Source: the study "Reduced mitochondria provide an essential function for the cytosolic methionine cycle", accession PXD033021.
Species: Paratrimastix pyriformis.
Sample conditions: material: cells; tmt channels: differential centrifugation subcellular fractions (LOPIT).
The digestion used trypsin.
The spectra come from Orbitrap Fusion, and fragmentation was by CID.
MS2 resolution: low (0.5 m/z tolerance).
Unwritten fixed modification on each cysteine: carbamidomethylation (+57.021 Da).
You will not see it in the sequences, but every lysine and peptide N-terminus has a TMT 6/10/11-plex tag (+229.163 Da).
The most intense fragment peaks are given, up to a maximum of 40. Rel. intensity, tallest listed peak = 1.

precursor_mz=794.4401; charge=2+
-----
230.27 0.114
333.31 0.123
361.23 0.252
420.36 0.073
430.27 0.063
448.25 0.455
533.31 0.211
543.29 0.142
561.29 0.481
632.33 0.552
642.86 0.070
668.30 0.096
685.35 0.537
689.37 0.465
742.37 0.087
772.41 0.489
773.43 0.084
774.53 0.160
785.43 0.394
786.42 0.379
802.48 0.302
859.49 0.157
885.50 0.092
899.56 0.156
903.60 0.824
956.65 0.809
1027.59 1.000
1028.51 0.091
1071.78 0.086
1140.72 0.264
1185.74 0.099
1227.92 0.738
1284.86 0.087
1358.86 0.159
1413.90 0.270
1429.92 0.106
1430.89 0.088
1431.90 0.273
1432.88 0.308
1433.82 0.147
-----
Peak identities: {"y6": 685.35, "y7": 786.42, "y8": 899.56, "y9": 956.65, "y10": 1027.59, "y11": 1140.72, "y12": 1227.92, "b1": 361.23, "b2": 448.25, "b3": 561.29, "b4": 632.33, "b5": 689.37, "b6": 802.48, "b7": 903.60, "b9": 1071.78, "b10": 1185.74, "b11": 1284.86, "b11^2": 642.86, "b12": 1413.90, "y6-17": 668.30, "b2-18": 430.27, "b3-18": 543.29, "b7-18": 885.50, "a1": 333.31, "a2": 420.36, "a3": 533.31, "a6": 774.53, "prec-18^2": 785.43, "y10 13C": 1028.51}
Proposed peptides:
1. MSIAGLTPANVER, probability 99%
Mods: only the fixed ones | Precursor error: +0.2 ppm | Intensity explained: 82% | Cleavages seen: 11 of 12 | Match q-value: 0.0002 | Protein: Aspartate aminotransferase (PAPYR_930, A0ABQ8UXL7) | Protein's organism: Paratrimastix pyriformis